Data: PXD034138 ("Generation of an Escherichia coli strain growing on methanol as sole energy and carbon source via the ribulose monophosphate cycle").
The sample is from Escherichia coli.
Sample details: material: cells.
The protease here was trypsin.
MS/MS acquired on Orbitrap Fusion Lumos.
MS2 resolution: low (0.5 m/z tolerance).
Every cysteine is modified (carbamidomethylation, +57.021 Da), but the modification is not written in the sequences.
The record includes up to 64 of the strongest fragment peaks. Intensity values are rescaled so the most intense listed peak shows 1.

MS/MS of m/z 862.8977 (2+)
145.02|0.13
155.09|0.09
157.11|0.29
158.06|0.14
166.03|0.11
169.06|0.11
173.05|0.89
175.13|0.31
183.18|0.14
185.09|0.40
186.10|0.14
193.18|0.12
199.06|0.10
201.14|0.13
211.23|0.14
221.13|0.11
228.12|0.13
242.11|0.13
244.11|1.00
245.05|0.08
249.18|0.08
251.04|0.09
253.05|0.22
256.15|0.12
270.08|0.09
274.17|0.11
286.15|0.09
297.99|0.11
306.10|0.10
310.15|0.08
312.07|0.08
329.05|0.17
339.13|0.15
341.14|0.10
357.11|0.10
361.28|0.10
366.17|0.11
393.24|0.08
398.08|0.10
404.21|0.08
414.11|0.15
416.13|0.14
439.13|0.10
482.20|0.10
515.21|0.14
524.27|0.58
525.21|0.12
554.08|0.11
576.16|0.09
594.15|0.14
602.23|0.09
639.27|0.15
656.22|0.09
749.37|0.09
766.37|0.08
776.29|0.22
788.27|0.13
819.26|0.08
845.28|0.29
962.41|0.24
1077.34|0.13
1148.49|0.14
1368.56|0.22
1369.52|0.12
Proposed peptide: (carb)-EAIGYADSVHDYVSR
Probability correct: 90%
PTMs: carbamylation on the N-terminus | Chemical formula: C74H109N21O27 | Theoretical neutral mass: 1723.7802 Da | Precursor error: +0.4 ppm | Explained intensity: 50% | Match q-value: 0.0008 | Stretches of unproven order: S8-V9, V13-S14
Assigned peaks:
145.02|0.13 (a1)
155.09|0.09 (?)
157.11|0.29 (y1-H2O)
158.06|0.14 (?)
166.03|0.11 (?)
169.06|0.11 (?)
173.05|0.89 (b1)
175.13|0.31 (y1)
183.18|0.14 (?)
185.09|0.40 (?)
186.10|0.14 (?)
193.18|0.12 (?)
199.06|0.10 (?)
201.14|0.13 (?)
211.23|0.14 (?)
221.13|0.11 (?)
228.12|0.13 (?)
242.11|0.13 (?)
244.11|1.00 (b2)
245.05|0.08 (?)
249.18|0.08 (?)
251.04|0.09 (?)
253.05|0.22 (?)
256.15|0.12 (?)
270.08|0.09 (?)
274.17|0.11 (?)
286.15|0.09 (?)
297.99|0.11 (?)
306.10|0.10 (?)
310.15|0.08 (?)
312.07|0.08 (?)
329.05|0.17 (a3)
339.13|0.15 (b3-H2O)
341.14|0.10 (?)
357.11|0.10 (b3)
361.28|0.10 (y3)
366.17|0.11 (?)
393.24|0.08 (?)
398.08|0.10 (?)
404.21|0.08 (?)
414.11|0.15 (b4)
416.13|0.14 (?)
439.13|0.10 (?)
482.20|0.10 (?)
515.21|0.14 (?)
524.27|0.58 (y4)
525.21|0.12 (y4 M+1)
554.08|0.11 (?)
576.16|0.09 (?)
594.15|0.14 (?)
602.23|0.09 (?)
639.27|0.15 (y5)
656.22|0.09 (y11²⁺)
749.37|0.09 (?)
766.37|0.08 (?)
776.29|0.22 (y6)
788.27|0.13 (?)
819.26|0.08 (?)
845.28|0.29 (?)
962.41|0.24 (y8)
1077.34|0.13 (y9)
1148.49|0.14 (y10)
1368.56|0.22 (y12)
1369.52|0.12 (y12 M+1)